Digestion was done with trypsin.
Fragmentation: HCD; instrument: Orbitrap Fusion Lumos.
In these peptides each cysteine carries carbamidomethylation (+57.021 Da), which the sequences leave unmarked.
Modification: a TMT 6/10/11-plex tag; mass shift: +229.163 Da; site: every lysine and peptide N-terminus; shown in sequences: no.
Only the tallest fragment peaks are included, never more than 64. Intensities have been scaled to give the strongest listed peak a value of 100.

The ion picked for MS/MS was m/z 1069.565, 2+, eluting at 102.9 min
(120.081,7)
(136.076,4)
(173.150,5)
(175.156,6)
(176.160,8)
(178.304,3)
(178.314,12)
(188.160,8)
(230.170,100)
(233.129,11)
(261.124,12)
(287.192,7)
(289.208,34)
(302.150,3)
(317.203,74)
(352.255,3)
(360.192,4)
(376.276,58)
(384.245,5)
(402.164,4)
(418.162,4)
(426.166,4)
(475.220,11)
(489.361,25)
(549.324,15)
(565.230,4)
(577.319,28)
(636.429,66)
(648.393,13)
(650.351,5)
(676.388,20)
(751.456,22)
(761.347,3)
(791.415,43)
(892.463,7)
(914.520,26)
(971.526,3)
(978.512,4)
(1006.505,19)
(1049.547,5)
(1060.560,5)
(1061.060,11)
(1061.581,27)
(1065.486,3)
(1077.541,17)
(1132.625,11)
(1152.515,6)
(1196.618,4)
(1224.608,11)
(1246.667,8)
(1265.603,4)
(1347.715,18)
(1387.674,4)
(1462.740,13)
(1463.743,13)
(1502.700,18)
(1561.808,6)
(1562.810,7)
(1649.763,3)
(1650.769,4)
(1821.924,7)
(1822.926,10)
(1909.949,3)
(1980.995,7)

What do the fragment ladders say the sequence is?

The neutral mass is 2137.115 Da for the 2+ precursor at m/z 1069.565.

Reading from the C-terminal end, the y series starts at water plus a proton (19.018):
y1 376.276: +357.258 = K(+229.16)
y2 489.361: +113.085 = L/I
y3 636.429: +147.068 = F
y4 751.456: +115.027 = D
y5 914.520: +163.064 = Y
y6 1061.581: +147.061 = F
y7 1132.625: +71.044 = A
y8 1246.667: +114.042 = N
y9 1347.715: +101.048 = T
y10 1462.740: +115.025 = D
y11 1561.808: +99.068 = V
y13 1821.924: +260.116 = tentatively L/I + M(+15.99), or P + Y, order unknown
From the final y ion to the whole peptide (MH+): 316.20 = S with the terminal +229.16

With a proton (1.007) as the starting point, the b ladder from the N-terminus reads:
b1 317.203: +316.196 = S with the terminal +229.16
b3 577.319: +260.116 = tentatively L/I + M(+15.99), or P + Y, order unknown
b4 676.388: +99.069 = V
b5 791.415: +115.027 = D
b6 892.463: +101.048 = T
b7 1006.505: +114.042 = N
b8 1077.541: +71.036 = A
b9 1224.608: +147.067 = F
b10 1387.674: +163.066 = Y
b11 1502.700: +115.026 = D
b12 1649.763: +147.063 = F
Subtracting water and the last b ion from MH+: 470.35 = tentatively K(+229.16) + L/I, order unknown

That gives S[260.116 Da]VDTNAFYDFLK; these steps do not settle the rest. Read L as L or I.

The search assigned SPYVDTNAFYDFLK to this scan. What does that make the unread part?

- PY: calculated 260.116, observed 260.116
Peptide mass: 2137.114 Da (calculated).

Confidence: 0.99
Annotated peaks: 120.081 -> immonium F, 136.076 -> immonium Y, 230.170 -> whole tag, 233.129 -> internal PY-28, 261.124 -> internal PY, 289.208 -> a1, 317.203 -> b1, 360.192 -> internal PYV, 376.276 -> y1, 402.164 -> internal DTNA, 426.166 -> internal FYD, 475.220 -> internal PYVD, 489.361 -> y2, 549.324 -> a3, 577.319 -> b3, 636.429 -> y3, 648.393 -> a4, 676.388 -> b4, 751.456 -> y4, 791.415 -> b5, 892.463 -> b6, 914.520 -> y5, 978.512 -> a7, 1006.505 -> b7, 1049.547 -> a8, 1060.560 -> p-18(2+), 1061.060 -> p-17(2+), 1061.581 -> y6, 1077.541 -> b8, 1132.625 -> y7, 1196.618 -> a9, 1224.608 -> b9, 1246.667 -> y8, 1347.715 -> y9, 1387.674 -> b10, 1462.740 -> y10, 1463.743 -> y10 isotope, 1502.700 -> b11, 1561.808 -> y11, 1562.810 -> y11 isotope, 1649.763 -> b12, 1650.769 -> b12 isotope, 1821.924 -> y13, 1822.926 -> y13 isotope